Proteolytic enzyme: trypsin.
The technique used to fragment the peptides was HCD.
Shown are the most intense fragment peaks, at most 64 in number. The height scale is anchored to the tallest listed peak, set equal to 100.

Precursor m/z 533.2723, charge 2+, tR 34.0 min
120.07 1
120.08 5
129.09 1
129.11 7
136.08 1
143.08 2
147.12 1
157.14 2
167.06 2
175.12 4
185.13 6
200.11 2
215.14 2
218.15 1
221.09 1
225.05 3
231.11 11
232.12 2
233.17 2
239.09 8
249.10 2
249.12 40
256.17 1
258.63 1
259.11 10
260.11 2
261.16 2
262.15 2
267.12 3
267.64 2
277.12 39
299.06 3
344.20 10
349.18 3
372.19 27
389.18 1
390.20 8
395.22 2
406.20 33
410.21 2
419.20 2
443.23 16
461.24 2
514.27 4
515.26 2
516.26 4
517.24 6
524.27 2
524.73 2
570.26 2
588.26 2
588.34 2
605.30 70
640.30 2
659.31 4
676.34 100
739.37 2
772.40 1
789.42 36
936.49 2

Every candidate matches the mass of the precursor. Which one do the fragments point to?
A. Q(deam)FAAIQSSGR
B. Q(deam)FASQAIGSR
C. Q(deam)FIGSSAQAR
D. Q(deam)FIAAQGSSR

(D)

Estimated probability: 0.99
Matched peaks: y7 = 676.34, y6 = 605.30, a2 = 249.12, b2 = 277.12, y8 = 789.42, y4 = 406.20, b3-H2O = 372.19, b4-H2O = 443.23, b2-H2O = 259.11, b3 = 390.20, y5-NH3 = 517.24, y5-H2O = 516.26, y7-NH3 = 659.31, y3 = 349.18, y8(2+) = 395.22, y5(2+) = 267.64, b4 = 461.24, y9 = 936.49, y4-NH3 = 389.18, y5-H2O(2+) = 258.63